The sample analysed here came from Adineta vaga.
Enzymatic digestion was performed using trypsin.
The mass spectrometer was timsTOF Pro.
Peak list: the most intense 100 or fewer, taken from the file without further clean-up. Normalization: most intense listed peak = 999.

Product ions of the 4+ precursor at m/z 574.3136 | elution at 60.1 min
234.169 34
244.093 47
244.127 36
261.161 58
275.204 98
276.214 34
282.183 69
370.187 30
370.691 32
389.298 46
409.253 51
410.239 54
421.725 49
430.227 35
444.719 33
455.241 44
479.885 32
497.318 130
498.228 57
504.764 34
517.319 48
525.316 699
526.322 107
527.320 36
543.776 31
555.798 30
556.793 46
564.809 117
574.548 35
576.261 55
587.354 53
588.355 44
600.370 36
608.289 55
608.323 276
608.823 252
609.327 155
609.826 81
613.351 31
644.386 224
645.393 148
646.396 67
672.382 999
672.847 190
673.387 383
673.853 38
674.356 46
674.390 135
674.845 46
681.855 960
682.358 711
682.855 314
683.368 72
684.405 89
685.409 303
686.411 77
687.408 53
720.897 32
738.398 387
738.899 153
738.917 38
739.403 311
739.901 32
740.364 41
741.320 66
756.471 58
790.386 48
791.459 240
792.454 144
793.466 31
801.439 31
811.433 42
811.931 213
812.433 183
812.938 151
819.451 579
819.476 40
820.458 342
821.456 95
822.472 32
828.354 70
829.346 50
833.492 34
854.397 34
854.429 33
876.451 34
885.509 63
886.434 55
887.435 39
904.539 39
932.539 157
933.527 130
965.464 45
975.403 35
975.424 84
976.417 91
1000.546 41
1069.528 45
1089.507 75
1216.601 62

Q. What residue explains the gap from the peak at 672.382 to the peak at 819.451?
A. Difference 147.069, in line with phenylalanine (F) (residue mass 147.068).

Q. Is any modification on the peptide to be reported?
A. No reportable modification.

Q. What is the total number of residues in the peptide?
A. Residue count: 19.

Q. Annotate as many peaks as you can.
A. 275.204 [y2 +KK], 600.370 [y5 +PDI], 756.471 [y6 +R], 885.509 [y7 +E], 1000.546 [y8 +D], 564.809 [y9++ +Q], 608.323 [y10++ +S], 681.855 [y11++ +F], 738.398 [y12++ +L], 811.931 [y13++ +F], 525.316 [b5], 672.382 [b6 +F], 819.451 [b7 +F], 932.539 [b8 +L], 555.798 [y9-H2O++], 672.847 [y11-H2O++], 876.451 [y14-H2O++], 801.439 [b7-H2O], 497.318 [a5], 644.386 [a6], 791.459 [a7], 904.539 [a8], 244.093 [int QD], 261.161 [int FL], 498.228 [int DERP], 526.322 [b5 iso1], 608.823 [y10++ iso1], 609.327 [y10++ iso2], 609.826 [y10++ iso3], 645.393 [a6 iso1], 646.396 [a6 iso2], 673.387 [b6 iso1], 674.390 [b6 iso2], 682.358 [y11++ iso1], 682.855 [y11++ iso2], 738.899 [y12++ iso1], 812.433 [y13++ iso1], 812.938 [y13++ iso2], 820.458 [b7 iso1], 821.456 [b7 iso2]

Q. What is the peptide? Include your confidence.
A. RPLSAFFLFSQDERPDIKK - 0.99

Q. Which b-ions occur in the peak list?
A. b5, b6, b7 and b8.

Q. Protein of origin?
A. HMG box domain-containing protein (EDS130_LOCUS578, A0A813MGG2, Adineta ricciae), residues 21 to 39 (other genes whose proteins hold it: 9).

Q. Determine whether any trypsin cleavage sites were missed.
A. 1, located after K18.

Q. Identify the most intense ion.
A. The ion b6 gives the peak at m/z 672.382; it corresponds to the first 6 residues (RPLSAF), charge 1+.